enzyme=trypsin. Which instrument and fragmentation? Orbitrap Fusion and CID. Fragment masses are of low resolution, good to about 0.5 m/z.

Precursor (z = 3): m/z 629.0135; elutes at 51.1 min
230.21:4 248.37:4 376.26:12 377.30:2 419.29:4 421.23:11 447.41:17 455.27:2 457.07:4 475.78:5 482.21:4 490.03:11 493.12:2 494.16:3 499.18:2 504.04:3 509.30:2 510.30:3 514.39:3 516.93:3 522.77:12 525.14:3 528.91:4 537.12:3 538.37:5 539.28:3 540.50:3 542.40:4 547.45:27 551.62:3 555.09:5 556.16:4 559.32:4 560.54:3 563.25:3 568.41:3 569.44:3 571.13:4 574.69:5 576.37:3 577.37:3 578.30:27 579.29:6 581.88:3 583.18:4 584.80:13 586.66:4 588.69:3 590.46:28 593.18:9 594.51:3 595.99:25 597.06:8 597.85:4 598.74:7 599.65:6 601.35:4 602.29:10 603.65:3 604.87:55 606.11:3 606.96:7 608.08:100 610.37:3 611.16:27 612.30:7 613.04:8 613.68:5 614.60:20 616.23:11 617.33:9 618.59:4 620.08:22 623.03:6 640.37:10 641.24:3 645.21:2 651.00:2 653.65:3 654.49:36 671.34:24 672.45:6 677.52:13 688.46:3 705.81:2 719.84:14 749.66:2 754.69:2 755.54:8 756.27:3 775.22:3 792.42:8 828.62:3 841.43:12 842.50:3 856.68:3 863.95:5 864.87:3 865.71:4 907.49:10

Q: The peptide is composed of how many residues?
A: 12 amino acid residues.

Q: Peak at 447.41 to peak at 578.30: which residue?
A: The spacing of 130.89 matches methionine (M), whose residue mass is 131.04.

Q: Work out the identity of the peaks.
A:
ion	m/z
y1	376.26
y2	447.41
y3	578.30
y4	677.52
y5	792.42
y6	907.49
y7++	522.77
y8++	608.08
b4	671.34
b5	841.43
b5++	421.23
b6++	490.03
b7++	547.45
b8++	604.87
b9++	654.49
b10++	719.84
b11++	755.54
b8-H2O++	595.99
y1 isotope	377.30
y3 isotope	579.29
b4 isotope	672.45
b5 isotope	842.50

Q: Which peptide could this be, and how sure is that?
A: (tmt)-VINDK(ac)HDDVMAK(tmt) (0.99)

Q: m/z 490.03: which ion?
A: m/z 490.03 represents b6++, namely the first 6 residues (VINDKH), charge 2+.